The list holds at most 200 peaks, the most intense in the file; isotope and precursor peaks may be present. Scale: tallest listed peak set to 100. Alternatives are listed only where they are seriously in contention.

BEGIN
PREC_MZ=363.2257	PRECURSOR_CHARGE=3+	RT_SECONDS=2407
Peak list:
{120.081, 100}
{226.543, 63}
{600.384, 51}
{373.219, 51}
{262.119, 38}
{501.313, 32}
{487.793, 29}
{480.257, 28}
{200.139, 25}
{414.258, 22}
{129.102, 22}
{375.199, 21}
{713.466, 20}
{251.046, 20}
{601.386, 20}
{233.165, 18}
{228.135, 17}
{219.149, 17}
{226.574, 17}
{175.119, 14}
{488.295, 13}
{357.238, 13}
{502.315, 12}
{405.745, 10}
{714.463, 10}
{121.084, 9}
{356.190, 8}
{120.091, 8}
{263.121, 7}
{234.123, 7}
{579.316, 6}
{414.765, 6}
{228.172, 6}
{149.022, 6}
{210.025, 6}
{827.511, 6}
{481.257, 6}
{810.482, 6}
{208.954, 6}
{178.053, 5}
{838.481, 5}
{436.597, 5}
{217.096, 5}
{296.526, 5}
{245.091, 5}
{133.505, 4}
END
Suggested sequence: LFNIVKPTR - confident
PTMs: none | Theoretical neutral mass: 1086.6550 Da | Observed mass: 1086.655 Da | Order not shown by the fragments: P7-T8
Identified fragments: 120.081 (imm. F); 121.084 (imm. F+i); 175.119 (y1); 200.139 (internal NI-CO); 228.135 (internal NI); 228.172 (internal VK); 233.165 (a2); 234.123 (internal FN-CO); 262.119 (internal FN); 263.121 (internal FN+i); 356.190 (y3-NH3); 357.238 (y6²⁺); 373.219 (y3); 375.199 (b3); 405.745 (y7-NH3²⁺); 414.258 (y7²⁺); 487.793 (y8²⁺); 488.295 (y8²⁺+i); 501.313 (y4); 502.315 (y4+i); 600.384 (y5); 601.386 (y5+i); 713.466 (y6); 714.463 (y6+i); 810.482 (y7-NH3); 827.511 (y7)

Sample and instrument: The sample derives from Fervidobacterium gondwanense DSM 13020. The study asks which enzymes thermophilic Fervidobacterium strains use to degrade feather keratin, comparing cells grown on chicken feather or glucose as sole carbon source. This dataset covers the non-keratinolytic strain F. gondwanense DSM 13020, used as a negative control, with both cellular proteome and exoproteome analysed by label-free shotgun proteomics. The sample: strain: DSM 13020; genome: CP126501. The digesting enzyme was trypsin. Data acquired on Orbitrap Exploris 480.